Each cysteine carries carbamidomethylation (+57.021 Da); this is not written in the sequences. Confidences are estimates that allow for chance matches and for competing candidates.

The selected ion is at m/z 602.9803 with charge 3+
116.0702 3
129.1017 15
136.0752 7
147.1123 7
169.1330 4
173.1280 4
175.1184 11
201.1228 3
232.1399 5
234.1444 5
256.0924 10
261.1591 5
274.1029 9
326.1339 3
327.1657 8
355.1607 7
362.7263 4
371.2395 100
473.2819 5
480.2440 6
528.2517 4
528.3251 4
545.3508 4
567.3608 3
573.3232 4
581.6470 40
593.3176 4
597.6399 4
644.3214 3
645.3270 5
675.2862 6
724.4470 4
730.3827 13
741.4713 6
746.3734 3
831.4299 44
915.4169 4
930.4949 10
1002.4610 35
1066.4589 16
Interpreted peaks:
immonium Y	136.0752
y1	175.1184
y6-NH3²⁺	362.7263
y6²⁺	371.2395
b5	528.2517
y4-NH3	528.3251
y4	545.3508
int PVTIR	567.3608
precursor-CH4SO³⁺	581.6470
b6	675.2862
y6-NH3	724.4470
y6	741.4713
b9-CH4SO	1002.4610
b9	1066.4589
Possible sequences:
1. RAENGM[+15.9949]IYDPVTIRR, 90%
Modified residues: oxidation on M6
Precursor mass error: -0.9 ppm
Intensity explained: 56%
Cleavages seen: 5 of 14
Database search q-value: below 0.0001
Protein match: Inosine-5'-monophosphate dehydrogenase (guaB, A0A0S3ULB8)
Location: 103-117
Protein's organism: Prevotella intermedia
Residues whose order the peaks leave open: R1-G5, I7-D9, P10-V11, T12-R14

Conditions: This one is from Prevotella intermedia ATCC 25611 = DSM 20706. Digestion: trypsin. The instrument was Orbitrap Fusion Lumos.